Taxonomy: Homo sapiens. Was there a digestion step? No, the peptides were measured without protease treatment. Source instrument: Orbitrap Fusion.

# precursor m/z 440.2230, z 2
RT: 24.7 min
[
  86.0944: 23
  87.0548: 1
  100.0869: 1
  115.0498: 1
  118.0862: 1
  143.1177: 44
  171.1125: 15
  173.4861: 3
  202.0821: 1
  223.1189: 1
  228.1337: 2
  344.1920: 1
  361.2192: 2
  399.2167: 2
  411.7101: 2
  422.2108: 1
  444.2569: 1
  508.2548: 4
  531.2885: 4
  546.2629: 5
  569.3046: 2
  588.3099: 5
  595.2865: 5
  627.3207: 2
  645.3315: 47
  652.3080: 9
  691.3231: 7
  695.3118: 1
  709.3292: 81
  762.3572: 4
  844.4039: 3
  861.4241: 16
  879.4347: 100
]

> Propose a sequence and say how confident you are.
  GLGGSM(ox)RSV 99%

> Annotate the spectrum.
y1 118.0862
y3 361.2192
y4 508.2548
y5 595.2865
y6 652.3080
y7 709.3292
y8²⁺ 411.7101
b2 171.1125
b3 228.1337
b8 762.3572
y3-NH3 344.1920
y4-CH4SO 444.2569
y5-CH4SO 531.2885
y6-CH4SO 588.3099
y7-CH4SO 645.3315
y7-H2O 691.3231
a2 143.1177
parent 879.4347
int. GG-CO 87.0548
int. GG 115.0498
int. GGS 202.0821
immonium L/I 86.0944

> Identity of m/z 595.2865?
Ion: y5. m/z: 595.2865. Corresponds to the last 5 residues (SMRSV), charge 1+.

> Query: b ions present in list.
b2, b3 and b8.

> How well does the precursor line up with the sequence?
The calculated value is m/z 440.2213, and the resulting error is +3.9 ppm.